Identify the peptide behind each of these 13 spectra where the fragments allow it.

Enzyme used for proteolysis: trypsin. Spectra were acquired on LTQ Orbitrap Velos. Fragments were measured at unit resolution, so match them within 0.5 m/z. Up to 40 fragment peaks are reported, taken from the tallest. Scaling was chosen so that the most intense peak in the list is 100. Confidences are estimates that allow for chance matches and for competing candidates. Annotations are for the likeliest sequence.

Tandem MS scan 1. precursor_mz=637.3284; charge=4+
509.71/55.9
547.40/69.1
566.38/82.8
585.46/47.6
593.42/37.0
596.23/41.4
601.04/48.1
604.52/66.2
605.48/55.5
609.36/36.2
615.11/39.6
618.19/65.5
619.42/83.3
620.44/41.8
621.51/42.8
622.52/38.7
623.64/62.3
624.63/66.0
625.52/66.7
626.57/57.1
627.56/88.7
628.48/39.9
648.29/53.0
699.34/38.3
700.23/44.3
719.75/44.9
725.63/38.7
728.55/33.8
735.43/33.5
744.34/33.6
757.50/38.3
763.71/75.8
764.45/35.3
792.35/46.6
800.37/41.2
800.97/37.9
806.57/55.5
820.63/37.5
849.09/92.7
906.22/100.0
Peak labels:
y6	648.29
y7	735.43
y8	792.35
y10	906.22
b14(2+)	728.55
b16(2+)	820.63
b17(2+) or y9	849.09
Putative IDs: {"GAELANSFKPDVIIALGGGSPM[+15.9949]DAAK picked at isotope +1": "likely, 70%", "GAELANSFKPDVIIALGGGSP[+15.9949]MDAAK picked at isotope +1": "unlikely, 15%"}
The fragments leave the site open.

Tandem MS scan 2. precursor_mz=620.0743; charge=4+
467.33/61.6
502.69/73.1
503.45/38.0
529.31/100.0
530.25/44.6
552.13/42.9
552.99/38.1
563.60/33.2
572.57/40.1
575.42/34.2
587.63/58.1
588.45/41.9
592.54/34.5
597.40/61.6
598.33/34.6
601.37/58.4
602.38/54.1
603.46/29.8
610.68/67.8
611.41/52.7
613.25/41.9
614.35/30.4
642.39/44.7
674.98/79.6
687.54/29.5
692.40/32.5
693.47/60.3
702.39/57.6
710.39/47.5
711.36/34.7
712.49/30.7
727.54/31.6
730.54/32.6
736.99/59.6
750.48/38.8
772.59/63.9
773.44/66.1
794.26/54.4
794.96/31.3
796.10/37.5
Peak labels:
y6	702.39
y7	773.44
y13(2+)	687.54
y14(2+)	736.99
y15(2+)	772.59
b7	692.40
b17(2+)	796.10
Putative IDs: {"HNALNAAAAVAVATEEGIADDAILR picked at isotope +1": "probable, 90%"}
Intensity explained: 18%

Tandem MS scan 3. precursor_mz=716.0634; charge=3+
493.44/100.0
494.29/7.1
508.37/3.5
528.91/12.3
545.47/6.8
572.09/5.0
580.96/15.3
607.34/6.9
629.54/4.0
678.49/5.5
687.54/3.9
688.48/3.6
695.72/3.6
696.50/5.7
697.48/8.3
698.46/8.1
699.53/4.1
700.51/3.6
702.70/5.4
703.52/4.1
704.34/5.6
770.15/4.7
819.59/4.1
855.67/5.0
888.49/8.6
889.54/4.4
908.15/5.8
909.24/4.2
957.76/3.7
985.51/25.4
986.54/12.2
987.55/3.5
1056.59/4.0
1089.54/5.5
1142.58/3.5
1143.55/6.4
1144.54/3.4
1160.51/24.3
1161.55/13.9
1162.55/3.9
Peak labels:
y4	508.37
y5	607.34
y8	888.49
y9	985.51
y9(2+)	493.44
y10	1056.59
y10(2+)	528.91
b10	1089.54
b10(2+)	545.47
b11	1160.51
b11(2+)	580.96
b16(2+)	819.59
b11-H2O	1142.58
b11-NH3	1143.55
y8 13C	889.54
y9 13C	986.54
b11-NH3 13C	1144.54
b11 13C	1161.55
Putative IDs: {"ITLLSNLNGYAPPIAVEFGR picked at isotope +1": "probable, 90%"}
Intensity explained: 71%

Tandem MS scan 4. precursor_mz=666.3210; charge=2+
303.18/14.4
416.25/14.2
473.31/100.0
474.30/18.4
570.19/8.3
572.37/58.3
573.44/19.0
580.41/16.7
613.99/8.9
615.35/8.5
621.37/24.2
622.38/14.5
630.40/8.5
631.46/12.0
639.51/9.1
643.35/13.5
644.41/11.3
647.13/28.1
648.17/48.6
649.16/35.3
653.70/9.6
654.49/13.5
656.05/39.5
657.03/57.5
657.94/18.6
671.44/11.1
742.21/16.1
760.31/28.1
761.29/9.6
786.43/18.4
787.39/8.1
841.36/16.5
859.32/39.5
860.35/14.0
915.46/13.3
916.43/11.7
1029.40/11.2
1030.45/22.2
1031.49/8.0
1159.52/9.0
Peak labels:
y2	303.18
y3	416.25
y4	473.31
y5	572.37
y6	671.44
y7	786.43
y8	915.46
y9	1030.45
y10	1159.52
y10(2+)	580.41
b7	760.31
b8	859.32
b9	916.43
b10	1029.40
b7-H2O	742.21
b8-H2O	841.36
parent-H2O(2+)	657.03
y4 13C	474.30
y5 13C	573.44
b7 13C	761.29
y7 13C	787.39
b8 13C	860.35
y9 13C	1031.49
Putative IDs: {"TAEDEN[+0.9840]VVGLQR": "confident, 99%"}
Intensity explained: 63%

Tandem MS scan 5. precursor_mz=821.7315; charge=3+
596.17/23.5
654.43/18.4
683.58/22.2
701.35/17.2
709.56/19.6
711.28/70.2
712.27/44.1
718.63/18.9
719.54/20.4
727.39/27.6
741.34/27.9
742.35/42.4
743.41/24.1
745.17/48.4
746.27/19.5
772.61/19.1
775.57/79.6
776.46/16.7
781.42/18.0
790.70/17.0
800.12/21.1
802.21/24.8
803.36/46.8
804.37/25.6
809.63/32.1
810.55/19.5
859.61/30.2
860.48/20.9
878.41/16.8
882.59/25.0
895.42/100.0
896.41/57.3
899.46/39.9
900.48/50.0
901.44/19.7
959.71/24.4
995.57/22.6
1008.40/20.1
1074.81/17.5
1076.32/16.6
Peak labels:
y5	596.17
y6	711.28
y8	895.42
y9	1008.40
y16(2+)	859.61
y18(2+)	959.71
b8	745.17
b16-H2O(2+)	775.57
b8 13C	746.27
y8 13C	896.41
Putative IDs: {"VSDTAATVTGYADTTIALDNSTFK picked at isotope +1": "possible, 45%", "another sequence or form": "possible, 55%"}

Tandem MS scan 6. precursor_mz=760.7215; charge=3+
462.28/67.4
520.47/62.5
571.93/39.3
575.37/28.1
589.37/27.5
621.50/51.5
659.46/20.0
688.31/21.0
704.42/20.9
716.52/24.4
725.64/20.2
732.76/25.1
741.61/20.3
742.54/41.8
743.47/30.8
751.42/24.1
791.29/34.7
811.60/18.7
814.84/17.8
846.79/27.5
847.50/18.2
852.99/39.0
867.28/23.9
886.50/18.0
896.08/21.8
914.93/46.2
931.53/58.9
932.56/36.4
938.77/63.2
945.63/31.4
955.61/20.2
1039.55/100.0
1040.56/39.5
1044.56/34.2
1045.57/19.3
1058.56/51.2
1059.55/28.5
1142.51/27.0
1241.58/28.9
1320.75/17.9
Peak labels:
y5	659.46
y9	1039.55
y9(2+)	520.47
y18(2+)	955.61
b12	1142.51
b12(2+)	571.93
b13	1241.58
b13(2+)	621.50
b17(2+)	811.60
b18(2+)	846.79
b21-H2O(2+)	1058.56
y9 13C	1040.56
Putative IDs: {"VVTAPTN[+0.9840]GAC[+57.0215]GIVPAVLAYYDK": "possible, 50%", "another sequence or form": "possible, 50%"}

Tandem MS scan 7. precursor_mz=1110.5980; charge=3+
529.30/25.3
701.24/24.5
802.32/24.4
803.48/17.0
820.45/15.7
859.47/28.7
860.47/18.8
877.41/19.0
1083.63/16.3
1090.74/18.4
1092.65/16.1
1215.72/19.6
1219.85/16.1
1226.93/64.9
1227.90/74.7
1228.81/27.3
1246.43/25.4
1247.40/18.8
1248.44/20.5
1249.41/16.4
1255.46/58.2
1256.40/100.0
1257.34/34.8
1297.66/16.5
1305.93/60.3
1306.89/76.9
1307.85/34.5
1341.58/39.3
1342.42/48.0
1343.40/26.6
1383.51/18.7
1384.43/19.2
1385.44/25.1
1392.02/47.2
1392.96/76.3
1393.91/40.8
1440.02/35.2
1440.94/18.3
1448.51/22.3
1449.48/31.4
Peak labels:
y5	529.30
y23(2+)	1226.93
y24(2+)	1255.46
y26(2+)	1341.58
b9	820.45
b10	877.41
b9-H2O	802.32
b10-H2O	859.47
y27-H2O(2+) or b15-NH3	1383.51
Putative IDs: {"M[+15.9949]GSAALTATGPVLN[+0.9840]VLPLAINLHATEDLPTLAK": "unlikely, 35%", "M[+15.9949]GSAALTATGPVLNVLPLAIN[+0.9840]LHATEDLPTLAK": "unlikely, 30%", "M[+15.9949]GSAALTATGPVLNVLPLAINLHATEDLPTLAK picked at isotope +1": "unlikely, 15%", "another sequence or form": "unlikely, 20%"}

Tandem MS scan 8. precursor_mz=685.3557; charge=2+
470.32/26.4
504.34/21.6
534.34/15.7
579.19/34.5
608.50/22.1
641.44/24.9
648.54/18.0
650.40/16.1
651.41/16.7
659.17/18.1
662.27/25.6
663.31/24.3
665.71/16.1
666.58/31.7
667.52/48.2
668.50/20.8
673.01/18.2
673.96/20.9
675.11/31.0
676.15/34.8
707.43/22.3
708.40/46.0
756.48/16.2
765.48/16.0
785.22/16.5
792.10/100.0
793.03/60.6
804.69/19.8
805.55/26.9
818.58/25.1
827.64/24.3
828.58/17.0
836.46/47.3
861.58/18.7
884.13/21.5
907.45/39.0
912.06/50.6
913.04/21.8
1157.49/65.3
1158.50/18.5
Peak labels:
y4	504.34
y5	651.41
y6	708.40
y7	836.46
y8	907.45
y10	1157.49
y10(2+)	579.19
b5	534.34
b6	662.27
parent-H2O(2+)	676.15
y10 13C	1158.50
Putative IDs: {"IVSYAQGFSQ[+0.9840]LR": "likely, 80%", "another sequence or form": "unlikely, 20%"}

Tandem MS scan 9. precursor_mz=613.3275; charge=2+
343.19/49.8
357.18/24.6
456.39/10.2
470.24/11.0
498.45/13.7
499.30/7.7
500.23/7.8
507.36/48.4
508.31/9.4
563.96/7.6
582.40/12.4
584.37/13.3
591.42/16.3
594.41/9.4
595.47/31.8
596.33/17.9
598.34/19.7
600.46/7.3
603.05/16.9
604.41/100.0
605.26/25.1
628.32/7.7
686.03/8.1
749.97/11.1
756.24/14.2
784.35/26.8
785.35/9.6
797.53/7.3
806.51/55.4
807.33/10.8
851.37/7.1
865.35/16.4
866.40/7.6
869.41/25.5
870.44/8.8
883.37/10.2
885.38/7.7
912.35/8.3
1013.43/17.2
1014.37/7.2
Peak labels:
y3	343.19
y6	584.37
y7(2+)	357.18
y10	1013.43
y10(2+)	507.36
y11(2+)	563.96
b9	883.37
b9-H2O	865.35
y4 or b4	456.39
parent-H2O(2+)	604.41
y10 13C	1014.37
Putative IDs: {"VIN[+0.9840]QGEGAIPAR": "possible, 55%", "VINQ[+0.9840]GEGAIPAR": "possible, 40%"}
The fragments leave the site open.

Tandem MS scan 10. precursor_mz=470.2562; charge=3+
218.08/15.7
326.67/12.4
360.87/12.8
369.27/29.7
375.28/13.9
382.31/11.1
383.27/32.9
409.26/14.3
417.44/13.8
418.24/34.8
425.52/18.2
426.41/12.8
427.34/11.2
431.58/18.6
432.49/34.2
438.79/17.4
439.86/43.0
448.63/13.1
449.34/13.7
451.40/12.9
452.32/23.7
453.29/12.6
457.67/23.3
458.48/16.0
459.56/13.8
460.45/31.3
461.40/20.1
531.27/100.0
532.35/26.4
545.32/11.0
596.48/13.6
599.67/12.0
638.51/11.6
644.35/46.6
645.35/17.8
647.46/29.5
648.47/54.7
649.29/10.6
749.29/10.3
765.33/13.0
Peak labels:
y2	218.08
y4	418.24
y5	531.27
y6	644.35
y11(2+)	599.67
y12(2+)	648.47
y12(3+)	432.49
b7	765.33
b7(2+)	383.27
b8(2+)	439.86
b11(2+)	596.48
y5 13C	532.35
y6 13C	645.35
Putative IDs: {"LPGHM[+15.9949]NVLLAEAK": "possible, 40%", "LP[+15.9949]GHMNVLLAEAK": "unlikely, 25%", "LPGH[+15.9949]MNVLLAEAK": "unlikely, 5%", "another sequence or form": "unlikely, 30%"}
The fragments leave the site open.

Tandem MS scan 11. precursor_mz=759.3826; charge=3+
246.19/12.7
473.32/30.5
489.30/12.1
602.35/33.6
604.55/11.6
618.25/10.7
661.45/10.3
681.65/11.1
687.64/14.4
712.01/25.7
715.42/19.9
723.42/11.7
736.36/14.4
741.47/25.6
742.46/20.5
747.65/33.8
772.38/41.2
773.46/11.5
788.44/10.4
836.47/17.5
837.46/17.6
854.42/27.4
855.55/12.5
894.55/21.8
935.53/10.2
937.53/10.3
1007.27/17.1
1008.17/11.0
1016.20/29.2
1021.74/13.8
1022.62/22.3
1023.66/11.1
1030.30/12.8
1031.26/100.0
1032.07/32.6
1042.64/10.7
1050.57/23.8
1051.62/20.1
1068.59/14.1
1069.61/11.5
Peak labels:
y2	246.19
y4	473.32
y5	602.35
y6	715.42
y7	772.38
y8	935.53
y9	1022.62
y12(2+)	661.45
y13(2+)	712.01
y19(2+)	1031.26
b7	741.47
b8	854.42
b10	1068.59
b19(2+)	1016.20
b7-H2O	723.42
b8-H2O	836.47
b8-NH3	837.46
b9-H2O	937.53
b10-H2O	1050.57
b19-H2O(2+)	1007.27
b20-H2O(2+)	1042.64
y7 13C	773.46
b8 13C	855.55
y9 13C	1023.66
b10 13C	1069.61
Putative IDs: {"NTPVSELITLGESM[+31.9898]GLENLAR": "probable, 90%"}
Intensity explained: 69%

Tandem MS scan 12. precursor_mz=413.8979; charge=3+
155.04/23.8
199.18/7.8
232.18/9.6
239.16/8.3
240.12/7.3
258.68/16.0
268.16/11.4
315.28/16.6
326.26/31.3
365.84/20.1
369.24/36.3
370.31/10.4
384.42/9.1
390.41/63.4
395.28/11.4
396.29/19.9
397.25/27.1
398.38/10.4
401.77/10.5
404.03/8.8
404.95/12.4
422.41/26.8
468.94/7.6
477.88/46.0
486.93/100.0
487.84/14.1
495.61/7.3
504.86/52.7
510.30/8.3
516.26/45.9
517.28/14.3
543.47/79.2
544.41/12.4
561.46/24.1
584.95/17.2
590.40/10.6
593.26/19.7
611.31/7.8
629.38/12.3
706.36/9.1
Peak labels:
y2	232.18
y3	369.24
y4	516.26
y4(2+)	258.68
y5	629.38
y5(2+)	315.28
y6(2+)	365.84
y7(2+)	422.41
y8(2+)	486.93
y9(2+)	543.47
b2	155.04
b3	268.16
b4	397.25
b4(2+)	199.18
b5	510.30
b6	611.31
b9(2+)	504.86
y8-H2O(2+)	477.88
y3 13C	370.31
y4 13C	517.28
Putative IDs: {"[+26.0157]-AGIELTLFHGR": "likely, 75%", "another sequence or form": "unlikely, 25%"}

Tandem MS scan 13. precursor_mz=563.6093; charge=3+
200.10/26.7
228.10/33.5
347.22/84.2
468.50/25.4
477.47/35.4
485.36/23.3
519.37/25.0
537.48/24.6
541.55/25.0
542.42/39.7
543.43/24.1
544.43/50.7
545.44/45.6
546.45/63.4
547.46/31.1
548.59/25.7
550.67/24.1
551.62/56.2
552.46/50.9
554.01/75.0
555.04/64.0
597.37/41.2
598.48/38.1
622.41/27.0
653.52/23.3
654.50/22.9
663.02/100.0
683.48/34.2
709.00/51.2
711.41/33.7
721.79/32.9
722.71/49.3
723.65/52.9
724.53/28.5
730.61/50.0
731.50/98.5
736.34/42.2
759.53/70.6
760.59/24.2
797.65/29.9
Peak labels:
y4	622.41
y5	736.34
y10(2+)	653.52
y12(2+)	731.50
b2	228.10
b6	597.37
b7	711.41
b9(2+)	477.47
b12(2+)	663.02
b9-H2O(2+)	468.50
a2	200.10
y2-H2O or b7-H2O(2+)	347.22
Putative IDs: {"NLGVNVNLENQEW[+31.9898]K": "possible, 40%", "another sequence or form": "possible, 60%"}